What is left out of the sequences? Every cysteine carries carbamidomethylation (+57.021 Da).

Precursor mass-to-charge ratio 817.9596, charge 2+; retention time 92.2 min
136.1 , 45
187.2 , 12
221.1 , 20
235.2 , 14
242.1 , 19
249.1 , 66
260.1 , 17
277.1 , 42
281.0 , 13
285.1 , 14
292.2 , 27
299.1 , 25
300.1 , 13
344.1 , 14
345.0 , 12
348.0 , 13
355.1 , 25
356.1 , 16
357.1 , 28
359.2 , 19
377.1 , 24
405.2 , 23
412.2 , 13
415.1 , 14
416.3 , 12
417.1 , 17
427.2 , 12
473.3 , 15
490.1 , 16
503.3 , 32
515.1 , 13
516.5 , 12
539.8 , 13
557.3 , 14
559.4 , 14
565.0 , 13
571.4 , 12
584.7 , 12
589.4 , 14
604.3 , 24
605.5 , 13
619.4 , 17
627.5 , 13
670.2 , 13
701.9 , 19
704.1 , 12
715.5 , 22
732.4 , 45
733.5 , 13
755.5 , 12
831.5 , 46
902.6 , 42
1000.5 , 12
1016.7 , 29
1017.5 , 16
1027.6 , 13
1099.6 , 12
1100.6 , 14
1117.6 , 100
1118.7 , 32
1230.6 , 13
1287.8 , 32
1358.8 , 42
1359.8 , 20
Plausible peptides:
1. IYAGITNAVQTSGVLK	0.99
PTMs: none
Molecular formula: C73H123N19O23
Theoretical neutral mass: 1633.9039 Da
Error: +0.4 ppm
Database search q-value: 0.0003
Source protein: Long-chain-fatty-acid--CoA ligase (A0A3Q7EN83)
Precursor neutral mass: 1633.905 Da
Peak labels: 136.1 (immonium Y), 242.1 (y2-H2O), 249.1 (a2), 260.1 (y2 or b2-NH3), 277.1 (b2), 359.2 (y3), 377.1 (a4), 405.2 (b4), 416.3 (y4), 503.3 (y5), 559.4 (y11++), 604.3 (y6), 619.4 (b6), 715.5 (b7-H2O or y7-NH3), 732.4 (y7), 831.5 (y8), 902.6 (y9), 1016.7 (y10), 1017.5 (y10 isotope), 1099.6 (y11-H2O), 1100.6 (y11-NH3), 1117.6 (y11), 1118.7 (y11 isotope), 1230.6 (y12), 1287.8 (y13), 1358.8 (y14), 1359.8 (y14 isotope)

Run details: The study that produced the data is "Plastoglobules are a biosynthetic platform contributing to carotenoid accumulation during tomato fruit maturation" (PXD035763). Taxon: Solanum lycopersicum. Sample details: strain: Micro-Tom; material: fruit plastoglobules. Cleaved with trypsin. Data were collected on Orbitrap Exploris 480. Fragments were measured at unit resolution, so match them within 0.5 m/z.